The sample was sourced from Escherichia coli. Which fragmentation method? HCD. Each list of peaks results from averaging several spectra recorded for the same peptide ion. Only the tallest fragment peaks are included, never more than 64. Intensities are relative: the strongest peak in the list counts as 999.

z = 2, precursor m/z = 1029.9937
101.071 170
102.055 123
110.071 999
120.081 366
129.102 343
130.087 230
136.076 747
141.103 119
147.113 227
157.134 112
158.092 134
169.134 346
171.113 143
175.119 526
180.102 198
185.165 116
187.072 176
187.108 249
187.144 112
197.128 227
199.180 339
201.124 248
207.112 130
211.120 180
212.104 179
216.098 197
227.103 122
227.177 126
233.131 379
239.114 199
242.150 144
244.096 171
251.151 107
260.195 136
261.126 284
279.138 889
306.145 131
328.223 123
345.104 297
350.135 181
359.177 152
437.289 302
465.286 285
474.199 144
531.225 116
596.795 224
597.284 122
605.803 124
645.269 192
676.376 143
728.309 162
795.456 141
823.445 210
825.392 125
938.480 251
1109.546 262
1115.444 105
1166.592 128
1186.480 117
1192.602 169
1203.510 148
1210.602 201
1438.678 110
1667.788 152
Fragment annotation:
m/z 110.071: imm(H)
m/z 120.081: imm(F)
m/z 199.180: a2
m/z 227.177: b2
m/z 261.126: y2-H2O
m/z 279.138: y2
m/z 328.223: b3
m/z 345.104: internal DND
m/z 359.177: internal PNF
m/z 437.289: a4
m/z 465.286: b4
m/z 474.199: internal PNFN(deam)
m/z 531.225: internal PNFN(deam)G
m/z 596.795: b11-H2O++
m/z 597.284: b11-NH3++
m/z 605.803: b11++
m/z 645.269: internal PNFN(deam)GN
m/z 676.376: b6
m/z 795.456: a7
m/z 823.445: b7
m/z 825.392: b15-H2O++
m/z 938.480: b8
m/z 1109.546: b10
m/z 1192.602: b11-H2O
m/z 1210.602: b11
m/z 1438.678: b13
m/z 1667.788: b15
Candidate: IITHPNFN(deam)GNTLDNDIM(ox)L
Confidence in the match: 0.98
Modified residues: deamidation on N8 and oxidation on M17 | Formula: C89H139N23O31S | Intensity explained: 48% | Bonds covered: 11 of 17 | Residues the ladder does not order: P5-N6, G9-N10, L12-D13, N14-D15, M17-L18